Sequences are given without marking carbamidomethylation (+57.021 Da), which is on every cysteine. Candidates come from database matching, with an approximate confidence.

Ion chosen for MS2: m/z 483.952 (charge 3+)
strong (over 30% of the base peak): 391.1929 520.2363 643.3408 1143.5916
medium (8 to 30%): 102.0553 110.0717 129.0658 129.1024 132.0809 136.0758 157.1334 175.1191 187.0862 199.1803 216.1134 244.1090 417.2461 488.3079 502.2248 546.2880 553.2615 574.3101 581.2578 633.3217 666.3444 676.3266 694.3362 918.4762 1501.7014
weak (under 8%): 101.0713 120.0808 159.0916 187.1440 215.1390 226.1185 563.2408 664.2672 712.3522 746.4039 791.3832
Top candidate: KLHITLTPEIER - 90%
Elemental formula: C65H112N18O19; Share of listed intensity explained: 28%; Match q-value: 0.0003; Precursor neutral mass: 1448.834 Da; Order not fixed by the main ion series: K1-T7, I10-E11
Identified fragments:
102.0553,imm E
110.0717,imm H
175.1191,y1
417.2461,y3
546.2880,y4
643.3408,y5

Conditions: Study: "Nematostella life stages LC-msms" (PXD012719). In terms of species, the sample is from Nematostella vectensis. Proteolytic enzyme: trypsin. Acquired on Q Exactive. Fragment peaks have been charge-reduced to 1+ wherever their charge could be determined.